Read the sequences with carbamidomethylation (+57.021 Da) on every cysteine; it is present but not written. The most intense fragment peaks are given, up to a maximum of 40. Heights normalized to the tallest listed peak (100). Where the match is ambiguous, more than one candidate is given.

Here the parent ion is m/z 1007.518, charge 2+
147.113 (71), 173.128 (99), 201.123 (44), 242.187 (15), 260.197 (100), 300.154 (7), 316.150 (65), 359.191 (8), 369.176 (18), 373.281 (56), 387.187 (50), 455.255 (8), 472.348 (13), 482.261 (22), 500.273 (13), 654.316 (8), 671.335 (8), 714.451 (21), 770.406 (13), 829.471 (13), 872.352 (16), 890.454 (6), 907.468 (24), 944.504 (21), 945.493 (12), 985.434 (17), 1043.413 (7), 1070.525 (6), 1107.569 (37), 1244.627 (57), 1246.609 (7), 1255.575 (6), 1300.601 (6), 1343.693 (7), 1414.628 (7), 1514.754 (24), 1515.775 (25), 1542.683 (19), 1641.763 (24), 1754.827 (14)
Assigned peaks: {"147.11": "y1", "260.20": "y2", "373.28": "y3", "472.35": "y4", "714.45": "y6", "829.47": "y7", "944.50": "y8", "1107.57": "y9", "1244.63": "y10", "1343.69": "y11", "1514.75": "y13", "201.12": "b2", "316.15": "b3", "387.19": "b4", "500.27": "b5", "671.34": "b7", "770.41": "b8", "907.47": "b9", "1070.53": "b10", "1414.63": "b13", "1542.68": "b14", "1641.76": "b15", "1754.83": "b16", "242.19": "y2-H2O", "369.18": "b4-H2O", "482.26": "b5-H2O", "173.13": "a2", "359.19": "a4", "300.15": "DAL internal"}
Putative peptide: TVDALGNVHYDDNQVILK, probability 99%
Theoretical neutral mass: 2013.0167 Da
Matched intensity: 88%
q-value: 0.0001
From protein: LPS-assembly protein LptD (lptD, Q8XA13)
Order taken from the database: T1-V2, G6-N7

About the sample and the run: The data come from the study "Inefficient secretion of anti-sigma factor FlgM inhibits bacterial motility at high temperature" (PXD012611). The material is from Escherichia coli. Conditions of this sample: run type: fraction series; material: cells; pool: peptides of all growth temperatures (37°C and 42°C); extract: high pH reversed-phase peptide fraction. Protein digestion was performed with trypsin. Note that the instrument was Q Exactive.